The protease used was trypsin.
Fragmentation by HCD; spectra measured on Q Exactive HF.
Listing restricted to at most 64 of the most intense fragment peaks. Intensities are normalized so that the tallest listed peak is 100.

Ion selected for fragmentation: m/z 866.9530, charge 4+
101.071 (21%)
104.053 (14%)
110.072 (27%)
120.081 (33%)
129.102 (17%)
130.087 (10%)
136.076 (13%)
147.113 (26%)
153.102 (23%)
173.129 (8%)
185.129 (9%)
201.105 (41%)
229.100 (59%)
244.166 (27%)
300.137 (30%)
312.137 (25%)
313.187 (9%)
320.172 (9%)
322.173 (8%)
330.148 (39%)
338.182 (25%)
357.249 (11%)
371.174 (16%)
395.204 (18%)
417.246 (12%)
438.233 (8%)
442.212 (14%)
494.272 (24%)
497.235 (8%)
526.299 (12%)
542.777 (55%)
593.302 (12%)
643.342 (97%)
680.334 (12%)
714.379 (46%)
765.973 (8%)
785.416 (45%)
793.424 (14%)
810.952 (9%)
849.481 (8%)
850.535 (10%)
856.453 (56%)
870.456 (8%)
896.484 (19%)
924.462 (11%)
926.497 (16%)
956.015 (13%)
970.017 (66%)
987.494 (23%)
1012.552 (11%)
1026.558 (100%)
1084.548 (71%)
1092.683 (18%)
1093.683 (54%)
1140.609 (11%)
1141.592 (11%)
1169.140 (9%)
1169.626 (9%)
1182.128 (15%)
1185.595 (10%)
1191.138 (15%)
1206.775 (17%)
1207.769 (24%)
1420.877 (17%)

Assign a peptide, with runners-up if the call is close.
SIHGVGELMTQVVLRGGGFLPMTPMAAAPEGNVK - 0.99

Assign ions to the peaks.
147.113 = y(1), 417.246 = y(4), 643.342 = y(6), 322.173 = y(6)^2+, 714.379 = y(7), 785.416 = y(8), 856.453 = y(9), 987.494 = y(10), 1084.548 = y(11), 542.777 = y(11)^2+, 1185.595 = y(12), 593.302 = y(12)^2+, 338.182 = b(3), 395.204 = b(4), 494.272 = b(5), 680.334 = b(7), 793.424 = b(8), 924.462 = b(9), 810.952 = b(15)^2+, 896.484 = b(18)^2+, 970.017 = b(19)^2+, 1026.558 = b(20)^2+, 1140.609 = b(22)^2+, 1191.138 = b(23)^2+, 870.456 = b(25)^3+, 129.102 = y(1)-H2O, 130.087 = y(1)-NH3, 320.172 = b(3)-H2O, 1182.128 = b(23)-H2O^2+, 173.129 = a(2), 201.105 = internal PM-CO, 229.100 = internal PM, 300.137 = internal PMA, 312.137 = internal PMT-H2O, 330.148 = internal PMT, 371.174 = internal PMAA, 442.212 = internal PMAAA, 497.235 = internal PEGNV, 101.071 = imm(Q), 104.053 = imm(M), 110.072 = imm(H), 120.081 = imm(F)

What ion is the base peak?
That peak, m/z 1026.558, is b(20)^2+: the first 20 residues (SIHGVGELMTQVVLRGGGFL), charge 2+.